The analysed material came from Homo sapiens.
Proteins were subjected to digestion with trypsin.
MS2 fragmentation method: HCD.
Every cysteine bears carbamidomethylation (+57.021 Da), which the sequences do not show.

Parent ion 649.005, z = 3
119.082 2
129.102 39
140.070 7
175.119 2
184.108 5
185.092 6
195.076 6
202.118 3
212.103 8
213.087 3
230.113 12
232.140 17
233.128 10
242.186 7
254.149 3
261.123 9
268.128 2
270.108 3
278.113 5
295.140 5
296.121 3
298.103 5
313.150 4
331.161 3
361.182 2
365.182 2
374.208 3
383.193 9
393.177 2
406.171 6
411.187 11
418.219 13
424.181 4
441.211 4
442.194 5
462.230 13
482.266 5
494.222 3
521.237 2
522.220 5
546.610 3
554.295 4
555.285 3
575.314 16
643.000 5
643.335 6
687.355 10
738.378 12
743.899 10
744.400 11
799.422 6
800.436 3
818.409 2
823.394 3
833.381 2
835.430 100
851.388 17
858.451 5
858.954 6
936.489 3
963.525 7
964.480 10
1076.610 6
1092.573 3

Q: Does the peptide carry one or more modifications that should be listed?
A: Yes. The peptide carries the following: cyclisation to pyroglutamate on the N-terminus.

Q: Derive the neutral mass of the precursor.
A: In daltons, 1943.993, from (m/z − 1.00728) × 3.

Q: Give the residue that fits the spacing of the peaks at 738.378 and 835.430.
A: The step is 97.052; proline (P) has residue mass 97.053 and matches it.

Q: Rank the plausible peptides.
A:
* (pyro)-QTTQINAELKPYITEGR [0.99]

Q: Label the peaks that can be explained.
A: 835.43 y7+; 232.14 y2+; 851.39 b8-H2O+; 575.31 y5+; 418.22 y7++; 462.23 y4+; 230.11 internal-TQ; 738.38 y6+; 744.40 y13-NH3++ iso1; 743.90 y13-NH3++; 687.36 y12-NH3++; 964.48 b9-H2O+; 233.13 internal-PY-CO; 261.12 internal-PY; 212.10 internal-TQ-H2O; 963.53 y8+; 242.19 internal-LK; 643.34 prec-NH3+++; 185.09 a2+; 195.08 b2-H2O+; 1076.61 y9+; 858.95 y15-NH3++ iso1; 482.27 y8++; 858.45 y15-NH3++; 442.19 b4+; 643.00 prec-H2O+++; 313.15 internal-TTQ-H2O; 424.18 b4-H2O+; 296.12 b3-H2O+; 213.09 b2+; 1092.57 b10-H2O+; 331.16 internal-TTQ; 374.21 internal-PYI; 202.12 internal-TQ-CO; 175.12 y1+; 361.18 y3+; 818.41 y7-NH3+

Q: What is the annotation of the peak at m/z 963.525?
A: The peak at m/z 963.525 belongs to y8+, i.e. the last 8 residues (KPYITEGR), charge 1+.

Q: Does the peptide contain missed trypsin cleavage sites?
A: Zero missed sites.

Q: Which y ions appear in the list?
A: y1, y2, y3, y4, y5, y6, y7, y8 and y9.

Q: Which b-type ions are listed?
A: b2 and b4.